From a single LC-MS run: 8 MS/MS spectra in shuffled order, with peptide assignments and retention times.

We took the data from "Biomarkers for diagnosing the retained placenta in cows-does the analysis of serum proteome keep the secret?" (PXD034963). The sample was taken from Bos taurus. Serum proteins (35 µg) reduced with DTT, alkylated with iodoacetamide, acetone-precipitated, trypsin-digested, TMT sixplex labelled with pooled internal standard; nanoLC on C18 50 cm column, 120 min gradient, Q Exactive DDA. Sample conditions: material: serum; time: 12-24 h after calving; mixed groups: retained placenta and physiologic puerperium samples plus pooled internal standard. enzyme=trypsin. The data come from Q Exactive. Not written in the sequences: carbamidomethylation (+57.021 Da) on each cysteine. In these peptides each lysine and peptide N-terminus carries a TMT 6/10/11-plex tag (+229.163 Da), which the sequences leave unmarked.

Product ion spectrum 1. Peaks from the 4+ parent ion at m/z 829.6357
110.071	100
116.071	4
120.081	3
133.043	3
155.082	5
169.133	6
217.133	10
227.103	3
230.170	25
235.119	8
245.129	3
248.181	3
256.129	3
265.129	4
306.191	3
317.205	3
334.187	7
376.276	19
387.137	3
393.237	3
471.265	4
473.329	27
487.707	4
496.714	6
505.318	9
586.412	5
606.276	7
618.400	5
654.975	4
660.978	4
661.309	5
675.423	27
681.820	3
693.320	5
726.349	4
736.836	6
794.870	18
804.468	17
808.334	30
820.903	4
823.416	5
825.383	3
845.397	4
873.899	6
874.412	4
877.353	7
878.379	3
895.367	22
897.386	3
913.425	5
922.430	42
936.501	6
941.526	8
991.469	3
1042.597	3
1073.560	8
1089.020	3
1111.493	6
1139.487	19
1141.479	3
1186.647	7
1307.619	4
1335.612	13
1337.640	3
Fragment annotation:
y_1: 376.276
y_2: 505.318
y_3: 618.400
y_4: 675.423
y_5: 804.468
y_6: 941.526
y_6++: 471.265
y_9++: 681.820
y_11++: 794.870
y_12++: 845.397
y_13++: 873.899
y_14++: 922.430
y_15+++: 660.978
y_17++: 1089.020
y_17+++: 726.349
b_1: 317.205
b_3: 606.276
b_5: 808.334
b_6: 895.367
b_8: 1139.487
b_10: 1335.612
b_11++: 736.836
y_14-H2O++: 913.425
b_6-H2O: 877.353
a_8: 1111.493
a_10: 1307.619
p-NH3++++: 825.383
internal PG: 155.082
internal PF-CO: 217.133
internal PE: 227.103
internal HP: 235.119
internal PF: 245.129
internal PGT: 256.129
internal PVH: 334.187
imm. H: 110.071
imm. F: 120.081
imm. C(cam): 133.043
cleaved tag: 230.170
y_15+++ isotope: 661.309
Leading candidate: SCESN(deam)SPFPVHPGTPECCTHEGLEK - high
Recorded at 62.1 min

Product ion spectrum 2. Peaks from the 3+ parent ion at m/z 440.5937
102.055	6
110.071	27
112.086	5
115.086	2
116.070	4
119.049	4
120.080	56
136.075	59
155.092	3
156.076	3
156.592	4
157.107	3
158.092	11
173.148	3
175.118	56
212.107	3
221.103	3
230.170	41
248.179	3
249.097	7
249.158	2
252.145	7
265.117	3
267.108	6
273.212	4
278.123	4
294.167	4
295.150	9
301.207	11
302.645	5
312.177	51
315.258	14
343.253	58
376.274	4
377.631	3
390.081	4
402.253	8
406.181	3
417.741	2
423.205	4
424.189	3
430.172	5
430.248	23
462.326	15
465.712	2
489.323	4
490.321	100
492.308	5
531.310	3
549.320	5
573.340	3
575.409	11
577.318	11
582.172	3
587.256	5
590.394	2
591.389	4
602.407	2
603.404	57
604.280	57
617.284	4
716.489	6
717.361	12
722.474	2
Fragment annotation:
y_1: 175.118
y_2: 312.177
y_2++: 156.592
y_4: 604.280
y_4++: 302.645
y_5: 717.361
b_1: 343.253
b_2: 490.321
b_3: 603.404
b_4: 716.489
y_1-H2O: 157.107
y_1-NH3: 158.092
y_2-H2O: 294.167
y_2-NH3: 295.150
y_3-H2O: 423.205
y_3-NH3: 424.189
y_3-H2O++: 212.107
y_4-NH3: 587.256
a_1: 315.258
a_2: 462.326
a_3: 575.409
internal EH-H2O: 249.097
internal EH: 267.108
internal YEH: 430.172
imm. E: 102.055
imm. H: 110.071
imm. R-NH3: 112.086
imm. F: 120.080
imm. Y: 136.075
cleaved tag: 230.170
Leading candidate: LFLIYEHR - high
Recorded at 78.0 min

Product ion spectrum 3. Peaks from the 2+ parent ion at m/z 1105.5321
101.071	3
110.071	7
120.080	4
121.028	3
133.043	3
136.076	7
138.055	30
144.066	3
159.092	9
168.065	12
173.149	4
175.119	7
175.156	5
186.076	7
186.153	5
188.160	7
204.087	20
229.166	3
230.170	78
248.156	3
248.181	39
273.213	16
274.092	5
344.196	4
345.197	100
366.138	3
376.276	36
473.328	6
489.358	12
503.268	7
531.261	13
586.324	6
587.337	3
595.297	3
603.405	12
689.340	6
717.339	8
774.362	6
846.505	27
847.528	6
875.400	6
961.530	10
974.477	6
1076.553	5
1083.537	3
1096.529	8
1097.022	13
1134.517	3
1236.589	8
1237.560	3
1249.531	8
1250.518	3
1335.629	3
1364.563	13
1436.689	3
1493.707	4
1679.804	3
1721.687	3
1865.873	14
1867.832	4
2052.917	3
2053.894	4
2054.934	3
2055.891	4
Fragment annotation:
y_1: 376.276
y_2: 489.358
y_3: 603.405
y_5: 846.505
y_6: 961.530
y_7: 1076.553
y_8: 1236.589
y_10: 1436.689
y_11: 1493.707
y_12: 1679.804
y_14: 1865.873
b_1: 345.197
b_3: 531.261
b_4: 717.339
b_5: 774.362
b_6: 875.400
b_7: 974.477
b_8: 1134.517
b_9: 1249.531
b_10: 1364.563
b_13: 1721.687
a_3: 503.268
a_4: 689.340
p-H2O++: 1096.529
p-NH3++: 1097.022
imm. C(cam): 133.043
imm. W: 159.092
cleaved tag: 230.170
Leading candidate: N(deam)GEWGTVCDDGWNLK - high
Recorded at 88.9 min

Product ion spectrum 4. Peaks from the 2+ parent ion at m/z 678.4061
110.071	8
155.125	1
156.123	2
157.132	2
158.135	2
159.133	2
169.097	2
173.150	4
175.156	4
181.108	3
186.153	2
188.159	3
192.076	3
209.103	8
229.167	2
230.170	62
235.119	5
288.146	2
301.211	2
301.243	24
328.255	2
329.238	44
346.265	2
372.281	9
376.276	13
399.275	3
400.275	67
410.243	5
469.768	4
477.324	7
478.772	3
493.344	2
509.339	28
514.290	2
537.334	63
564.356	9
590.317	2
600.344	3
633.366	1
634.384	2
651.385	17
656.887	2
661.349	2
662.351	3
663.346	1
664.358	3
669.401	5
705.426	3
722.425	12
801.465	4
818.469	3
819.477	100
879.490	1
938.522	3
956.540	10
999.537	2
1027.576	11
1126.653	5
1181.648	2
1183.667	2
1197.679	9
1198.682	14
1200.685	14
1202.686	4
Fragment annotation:
y_1: 376.276
y_2: 477.324
y_3: 564.356
y_4: 651.385
y_5: 722.425
y_6: 819.477
y_6++: 410.243
y_7: 956.540
y_7++: 478.772
y_8: 1027.576
y_8++: 514.290
b_1: 329.238
b_2: 400.275
b_3: 537.334
b_4: 634.384
b_5: 705.426
b_7: 879.490
y_6-H2O: 801.465
y_7-H2O: 938.522
y_7-H2O++: 469.768
a_1: 301.243
a_2: 372.281
a_3: 509.339
p-H2O++: 669.401
internal PA: 169.097
internal AH-CO: 181.108
internal AH: 209.103
internal HP: 235.119
imm. H: 110.071
cleaved tag: 230.170
Leading candidate: VAHPASSTK - high
Recorded at 36.0 min

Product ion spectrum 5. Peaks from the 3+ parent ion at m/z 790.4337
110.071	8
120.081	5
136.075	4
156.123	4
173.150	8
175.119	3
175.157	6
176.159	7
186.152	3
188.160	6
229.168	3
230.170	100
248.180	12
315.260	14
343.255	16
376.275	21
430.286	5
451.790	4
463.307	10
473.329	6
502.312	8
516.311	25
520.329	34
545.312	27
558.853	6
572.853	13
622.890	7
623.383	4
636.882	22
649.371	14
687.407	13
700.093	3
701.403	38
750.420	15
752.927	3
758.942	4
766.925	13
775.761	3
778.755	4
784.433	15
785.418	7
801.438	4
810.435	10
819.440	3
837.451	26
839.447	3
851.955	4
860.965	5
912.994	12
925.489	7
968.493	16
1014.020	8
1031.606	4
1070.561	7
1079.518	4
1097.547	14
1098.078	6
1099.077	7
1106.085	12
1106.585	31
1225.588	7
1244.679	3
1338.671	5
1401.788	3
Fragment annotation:
y_1: 376.275
y_2: 463.307
y_3: 520.329
y_4: 649.371
y_5: 750.420
y_6: 837.451
y_7: 968.493
y_9: 1225.588
y_10: 1338.671
y_12++: 912.994
y_14++: 1014.020
b_1: 343.255
b_2: 430.286
b_3: 545.312
b_4++: 451.790
b_5: 1031.606
b_5++: 516.311
b_6++: 572.853
b_7++: 636.882
b_8: 1401.788
b_8++: 701.403
b_9++: 766.925
b_10++: 810.435
b_11++: 860.965
b_12++: 925.489
y_3-H2O: 502.312
y_6-H2O: 819.440
y_8-H2O: 1079.518
b_10-H2O++: 801.438
b_11-H2O++: 851.955
a_1: 315.260
p-H2O+++: 784.433
cleaved tag: 230.170
Leading candidate: ISDKELQEMSTEGSK - high
Recorded at 68.1 min

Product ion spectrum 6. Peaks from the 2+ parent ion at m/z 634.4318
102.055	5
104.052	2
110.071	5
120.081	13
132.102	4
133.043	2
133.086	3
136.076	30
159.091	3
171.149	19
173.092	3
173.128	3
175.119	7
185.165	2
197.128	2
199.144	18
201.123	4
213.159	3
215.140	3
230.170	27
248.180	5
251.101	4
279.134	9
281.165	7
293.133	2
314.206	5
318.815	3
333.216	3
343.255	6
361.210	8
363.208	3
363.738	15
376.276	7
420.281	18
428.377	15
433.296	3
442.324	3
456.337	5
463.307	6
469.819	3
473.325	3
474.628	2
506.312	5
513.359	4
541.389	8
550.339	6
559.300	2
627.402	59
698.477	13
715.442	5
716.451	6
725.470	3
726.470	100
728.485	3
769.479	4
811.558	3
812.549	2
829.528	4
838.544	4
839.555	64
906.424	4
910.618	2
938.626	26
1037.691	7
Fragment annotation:
y_1: 132.102
b_1: 343.255
b_2: 456.337
b_3: 513.359
b_4: 627.402
b_5: 726.470
b_6: 839.555
b_7: 938.626
b_8: 1037.691
y_2-H2O: 213.159
a_5: 698.477
a_6: 811.558
internal VV-CO: 171.149
internal VV: 199.144
cleaved tag: 230.170
Leading candidate: LLGNVLVVVL - high
Recorded at 126.2 min

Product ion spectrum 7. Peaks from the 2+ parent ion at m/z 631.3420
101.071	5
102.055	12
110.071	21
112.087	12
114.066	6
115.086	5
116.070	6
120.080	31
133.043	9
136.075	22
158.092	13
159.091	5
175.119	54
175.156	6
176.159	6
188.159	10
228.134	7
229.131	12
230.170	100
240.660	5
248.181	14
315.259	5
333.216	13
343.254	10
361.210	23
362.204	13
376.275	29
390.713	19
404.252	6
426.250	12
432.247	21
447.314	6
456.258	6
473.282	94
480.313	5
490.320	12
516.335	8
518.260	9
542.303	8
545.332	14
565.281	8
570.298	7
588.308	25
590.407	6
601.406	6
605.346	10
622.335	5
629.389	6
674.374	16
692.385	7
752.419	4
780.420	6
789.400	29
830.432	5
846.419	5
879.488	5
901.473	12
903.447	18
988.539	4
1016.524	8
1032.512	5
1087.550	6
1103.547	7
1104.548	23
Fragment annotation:
y_1: 175.119
y_5: 473.282
y_6: 588.308
y_8: 830.432
y_9: 901.473
b_1: 361.210
b_2: 432.247
b_3: 545.332
b_4: 674.374
b_5: 789.400
b_6: 846.419
b_7: 903.447
b_8: 1016.524
y_1-NH3: 158.092
y_2-NH3: 229.131
y_5-NH3: 456.258
a_1: 333.216
a_2: 404.252
p-H2O++: 622.335
internal GGL: 228.134
imm. E: 102.055
imm. R-NH3: 112.087
cleaved tag: 230.170
Leading candidate: MALEN(deam)GGLAR - high
Recorded at 66.8 min

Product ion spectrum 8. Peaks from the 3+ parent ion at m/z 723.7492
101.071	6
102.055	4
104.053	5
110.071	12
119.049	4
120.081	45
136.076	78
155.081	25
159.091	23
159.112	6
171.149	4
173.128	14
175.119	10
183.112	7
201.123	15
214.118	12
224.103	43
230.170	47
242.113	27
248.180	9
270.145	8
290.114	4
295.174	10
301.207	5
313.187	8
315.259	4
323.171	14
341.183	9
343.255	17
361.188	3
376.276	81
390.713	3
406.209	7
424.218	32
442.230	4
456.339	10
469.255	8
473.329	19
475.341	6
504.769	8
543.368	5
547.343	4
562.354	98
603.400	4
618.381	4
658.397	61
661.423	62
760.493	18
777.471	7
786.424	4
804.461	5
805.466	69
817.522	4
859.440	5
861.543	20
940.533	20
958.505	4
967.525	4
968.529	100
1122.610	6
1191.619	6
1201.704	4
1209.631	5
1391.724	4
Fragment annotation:
y_1: 376.276
y_2: 562.354
y_3: 661.423
y_4: 760.493
y_5: 861.543
y_9: 1201.704
b_1: 343.255
b_2: 456.339
b_3: 543.368
b_4: 658.397
b_5: 805.466
b_6: 968.529
b_8: 1122.610
b_9: 1209.631
b_9-H2O: 1191.619
a_1: 315.259
a_5: 777.471
a_6: 940.533
internal PG: 155.081
internal IS-CO: 173.128
internal IS-H2O: 183.112
internal IS: 201.123
internal PGS-H2O: 224.103
internal PGS: 242.113
internal PGSV: 341.183
internal PGSVT: 442.230
imm. F: 120.081
imm. Y: 136.076
imm. W: 159.091
cleaved tag: 230.170
Leading candidate: LISDFYPGSVTVVWK - high
Recorded at 103.8 min